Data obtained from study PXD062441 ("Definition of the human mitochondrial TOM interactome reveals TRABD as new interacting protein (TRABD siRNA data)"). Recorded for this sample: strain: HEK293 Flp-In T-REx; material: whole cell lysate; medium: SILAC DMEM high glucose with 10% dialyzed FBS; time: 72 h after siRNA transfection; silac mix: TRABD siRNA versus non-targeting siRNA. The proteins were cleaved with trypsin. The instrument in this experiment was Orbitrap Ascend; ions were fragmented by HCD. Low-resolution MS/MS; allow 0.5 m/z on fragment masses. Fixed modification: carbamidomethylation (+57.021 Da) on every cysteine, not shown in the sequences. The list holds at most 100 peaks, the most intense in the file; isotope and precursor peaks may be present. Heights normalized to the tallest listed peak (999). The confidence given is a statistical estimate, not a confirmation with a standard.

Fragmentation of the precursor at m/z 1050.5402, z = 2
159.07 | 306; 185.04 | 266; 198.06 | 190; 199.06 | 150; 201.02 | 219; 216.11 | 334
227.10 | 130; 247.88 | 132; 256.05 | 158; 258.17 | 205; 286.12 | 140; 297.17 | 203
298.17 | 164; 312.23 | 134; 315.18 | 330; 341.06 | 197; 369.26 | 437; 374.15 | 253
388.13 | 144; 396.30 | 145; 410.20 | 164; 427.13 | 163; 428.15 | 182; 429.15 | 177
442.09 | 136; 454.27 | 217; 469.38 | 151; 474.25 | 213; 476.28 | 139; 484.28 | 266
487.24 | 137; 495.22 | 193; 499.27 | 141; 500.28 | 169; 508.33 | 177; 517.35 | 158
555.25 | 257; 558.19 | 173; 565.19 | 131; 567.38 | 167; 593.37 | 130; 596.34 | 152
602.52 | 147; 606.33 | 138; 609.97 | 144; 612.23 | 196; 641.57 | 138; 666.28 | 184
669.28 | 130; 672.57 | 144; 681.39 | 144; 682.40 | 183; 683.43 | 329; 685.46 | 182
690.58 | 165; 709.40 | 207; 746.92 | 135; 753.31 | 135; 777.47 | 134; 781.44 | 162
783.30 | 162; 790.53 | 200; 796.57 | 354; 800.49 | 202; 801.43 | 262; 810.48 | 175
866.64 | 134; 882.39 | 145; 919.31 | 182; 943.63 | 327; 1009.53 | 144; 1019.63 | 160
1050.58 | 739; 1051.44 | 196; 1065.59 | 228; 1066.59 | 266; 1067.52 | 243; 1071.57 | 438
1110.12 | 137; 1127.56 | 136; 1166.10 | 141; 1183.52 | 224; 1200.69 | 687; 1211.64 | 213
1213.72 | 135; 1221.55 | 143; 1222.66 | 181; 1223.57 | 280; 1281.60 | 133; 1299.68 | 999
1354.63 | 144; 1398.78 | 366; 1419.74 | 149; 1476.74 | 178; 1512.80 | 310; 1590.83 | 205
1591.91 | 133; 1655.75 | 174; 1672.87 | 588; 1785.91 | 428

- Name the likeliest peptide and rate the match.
  NTVLCNVVEQFLQADLAR[Label:13C(6)15N(4)]
Confidence: 99%

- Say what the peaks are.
  185.04  y1
256.05  y2
369.26  y3
484.28  y4
555.25  y5
683.43  y6
796.57  y7
943.63  y8
1071.57  y9
1200.69  y10
1299.68  y11
1398.78  y12
1512.80  y13
1672.87  y14
1785.91  y15
216.11  b2
315.18  b3
428.15  b4
801.43  b7
198.06  b2-H2O
297.17  b3-H2O
410.20  b4-H2O
783.30  b7-H2O
882.39  b8-H2O

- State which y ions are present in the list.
  y1, y2, y3, y4, y5, y6, y7, y8, y9, y10, y11, y12, y13, y14 and y15.

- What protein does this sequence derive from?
  E3 ubiquitin/ISG15 ligase TRIM25 (TRIM25, Q14258), residues 66 to 83.